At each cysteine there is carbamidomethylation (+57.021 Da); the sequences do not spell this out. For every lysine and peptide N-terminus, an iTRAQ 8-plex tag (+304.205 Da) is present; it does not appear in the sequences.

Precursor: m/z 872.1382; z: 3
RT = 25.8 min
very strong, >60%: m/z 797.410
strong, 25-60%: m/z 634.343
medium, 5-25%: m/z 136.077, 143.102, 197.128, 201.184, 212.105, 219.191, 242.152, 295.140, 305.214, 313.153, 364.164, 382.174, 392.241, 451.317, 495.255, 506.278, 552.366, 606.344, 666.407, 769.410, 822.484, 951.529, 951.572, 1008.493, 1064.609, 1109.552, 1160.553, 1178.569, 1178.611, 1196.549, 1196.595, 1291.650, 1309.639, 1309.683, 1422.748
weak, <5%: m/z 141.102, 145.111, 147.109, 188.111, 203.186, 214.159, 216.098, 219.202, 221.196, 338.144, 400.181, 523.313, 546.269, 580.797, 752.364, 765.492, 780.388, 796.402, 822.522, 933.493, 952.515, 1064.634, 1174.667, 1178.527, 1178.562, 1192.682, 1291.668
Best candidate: SNQYPNTSLIQIEGVNTK (99%)
Measured neutral mass: 2613.393 Da
Annotation:
* 451.317 = y1
* 552.366 = y2
* 666.407 = y3
* 765.492 = y4
* 822.484 = y5
* 951.529 = y6
* 1064.634 = y7
* 1192.682 = y8
* 392.241 = b1
* 506.278 = b2
* 634.343 = b3
* 797.410 = b4
* 1008.493 = b6
* 1109.552 = b7
* 1196.595 = b8
* 1309.683 = b9
* 1422.748 = b10
* 1174.667 = y8-H2O
* 780.388 = b4-NH3
* 1178.569 = b8-H2O
* 1291.650 = b9-H2O
* 606.344 = a3
* 769.410 = a4
* 212.105 = int(PN)
* 216.098 = int(NT)
* 400.181 = int(PNTS)
* 136.077 = immonium Y
* 305.214 = tag ion

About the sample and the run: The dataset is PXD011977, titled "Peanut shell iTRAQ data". Source organism: Arachis hypogaea. Conditions of this sample: run type: fraction series; material: shell; extract: high-pH reversed-phase peptide fraction; itraq channels: mixed treatment conditions. The proteins were cleaved with trypsin. Instrument | TripleTOF 5600.